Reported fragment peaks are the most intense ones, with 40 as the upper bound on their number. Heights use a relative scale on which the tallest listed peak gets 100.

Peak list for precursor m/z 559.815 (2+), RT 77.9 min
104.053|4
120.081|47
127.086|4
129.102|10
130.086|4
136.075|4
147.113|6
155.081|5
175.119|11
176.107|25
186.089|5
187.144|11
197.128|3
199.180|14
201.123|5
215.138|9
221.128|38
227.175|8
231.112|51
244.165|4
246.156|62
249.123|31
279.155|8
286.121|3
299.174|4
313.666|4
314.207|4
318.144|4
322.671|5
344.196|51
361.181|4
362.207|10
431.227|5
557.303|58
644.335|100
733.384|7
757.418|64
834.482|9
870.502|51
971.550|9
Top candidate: FTLLSPVDAR
Conf.: 0.99
Not ruled out: nothing close
Elemental formula: C51H83N13O15
Calculated monoisotopic mass: 1117.6132 Da
Intensity explained: 87%
Backbone bonds with an ion: 8 of 9
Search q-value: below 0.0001
Protein: Dirigent protein (AXG93_4530s1100, A0A176VUC7)
Neutral mass: 1117.615 Da
Matched peaks:
- y1, 175.119
- y2, 246.156
- y3, 361.181
- y5, 557.303
- y5²⁺, 279.155
- y6, 644.335
- y6²⁺, 322.671
- y7, 757.418
- y8, 870.502
- y9, 971.550
- b2, 249.123
- b3, 362.207
- y6-H2O²⁺, 313.666
- b2-H2O, 231.112
- b3-H2O, 344.196
- a2, 221.128
- internal-TL-CO, 187.144
- internal-PV, 197.128
- internal-LL-CO, 199.180
- internal-LS, 201.123
- internal-TL, 215.138
- internal-LL, 227.175
- internal-LLS, 314.207
- immonium F, 120.081

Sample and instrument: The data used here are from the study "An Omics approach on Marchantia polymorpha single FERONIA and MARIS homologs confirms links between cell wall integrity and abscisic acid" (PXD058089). Source species: Marchantia polymorpha. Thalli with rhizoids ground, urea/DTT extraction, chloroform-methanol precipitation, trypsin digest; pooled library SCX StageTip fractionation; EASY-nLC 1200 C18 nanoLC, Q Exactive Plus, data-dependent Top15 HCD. Conditions of this sample: run type: fraction series; material: thallus with rhizoids; pooled conditions: Tak-1, Tak-2, Mpfer-1, Mpmri-1; extract: strong cation exchange fractionation; fraction: SCX fraction 8. Enzyme: trypsin. The peptide ions were fragmented by HCD; the mass spectrometer was Q Exactive Plus.